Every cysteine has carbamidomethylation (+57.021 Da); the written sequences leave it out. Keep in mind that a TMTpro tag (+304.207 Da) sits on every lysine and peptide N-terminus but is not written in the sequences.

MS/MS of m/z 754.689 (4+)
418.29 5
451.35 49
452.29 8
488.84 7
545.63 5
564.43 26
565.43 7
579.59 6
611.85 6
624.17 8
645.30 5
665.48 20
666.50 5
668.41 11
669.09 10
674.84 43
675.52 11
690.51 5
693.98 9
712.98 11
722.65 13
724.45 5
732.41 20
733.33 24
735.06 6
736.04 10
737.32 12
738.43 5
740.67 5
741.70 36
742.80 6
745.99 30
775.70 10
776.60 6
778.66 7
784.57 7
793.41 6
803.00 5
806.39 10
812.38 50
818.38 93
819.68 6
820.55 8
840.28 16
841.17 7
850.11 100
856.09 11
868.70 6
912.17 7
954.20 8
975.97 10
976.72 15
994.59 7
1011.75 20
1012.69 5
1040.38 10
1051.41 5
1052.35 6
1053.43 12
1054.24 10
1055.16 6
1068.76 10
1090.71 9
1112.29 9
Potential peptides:
- KTAAELLQSQGSQAGGSQTLK (99%)
Elemental formula: C111[13C]21H226N30[15N]6O42
Calculated mass: 3014.7182 Da
Matched intensity: 31%
Backbone bonds with an ion: 15 of 20
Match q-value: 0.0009
Protein match: Septin-6 (SEPTIN6, Q14141)
Neutral mass: 3014.727 Da
Fragment ions: 451.35 (y_1), 452.29 (y_1 13C), 564.43 (y_2), 565.43 (y_2 13C), 665.48 (y_3), 666.50 (y_3 13C), 668.41 (b_7^2+), 732.41 (b_8^2+), 733.33 (y_12^2+), 793.41 (y_4), 820.55 (b_2-H2O), 840.28 (b_10^2+), 868.70 (b_11^2+), 912.17 (b_12^2+), 954.20 (y_16^2+), 975.97 (b_13^2+), 994.59 (y_7), 1011.75 (b_14^2+), 1040.38 (b_15^2+), 1068.76 (b_16^2+), 1112.29 (b_17^2+)

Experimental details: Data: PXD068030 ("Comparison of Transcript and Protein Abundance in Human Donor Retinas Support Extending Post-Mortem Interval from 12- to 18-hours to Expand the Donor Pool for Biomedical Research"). Material from Homo sapiens was analysed. Sample conditions: material: retina (macular punch inferior to fovea); mixed in multiplex: post-mortem interval 12 h and 18 h, 7 donors; fraction: high pH fraction 30% acetonitrile. Digest: trypsin. Setup: Orbitrap Eclipse, CID. Fragment m/z values are accurate only to about 0.5.